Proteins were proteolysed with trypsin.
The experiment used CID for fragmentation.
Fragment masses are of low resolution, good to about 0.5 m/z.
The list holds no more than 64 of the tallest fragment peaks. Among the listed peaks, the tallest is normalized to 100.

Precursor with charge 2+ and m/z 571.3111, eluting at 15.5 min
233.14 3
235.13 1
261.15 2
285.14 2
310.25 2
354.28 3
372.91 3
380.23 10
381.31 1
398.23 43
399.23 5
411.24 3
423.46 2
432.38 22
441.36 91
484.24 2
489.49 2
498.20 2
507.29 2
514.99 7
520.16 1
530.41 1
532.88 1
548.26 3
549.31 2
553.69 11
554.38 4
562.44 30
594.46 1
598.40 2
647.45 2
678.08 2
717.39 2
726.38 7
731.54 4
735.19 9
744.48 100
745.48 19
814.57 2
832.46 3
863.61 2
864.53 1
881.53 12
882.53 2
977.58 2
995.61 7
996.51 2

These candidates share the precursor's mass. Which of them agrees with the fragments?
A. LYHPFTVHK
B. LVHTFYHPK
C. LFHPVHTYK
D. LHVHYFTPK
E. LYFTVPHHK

Candidate C, LFHPVHTYK.

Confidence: 99%
Peak assignments: a2+ = 233.14, y2+ = 310.25, y6++ = 372.91, b3-H2O+ = 380.23, b3-H2O+ iso1 = 381.31, b3+ = 398.23, b3+ iso1 = 399.23, y3+ = 411.24, y7-H2O++ = 432.38, y7++ = 441.36, y8++ = 514.99, y4+ = 548.26, precursor-H2O++ = 562.44, y5+ = 647.45, y6-H2O+ = 726.38, b6+ = 731.54, y6+ = 744.48, y6+ iso1 = 745.48, b7+ = 832.46, y7+ = 881.53, y7+ iso1 = 882.53, b8-H2O+ = 977.58, b8+ = 995.61, b8+ iso1 = 996.51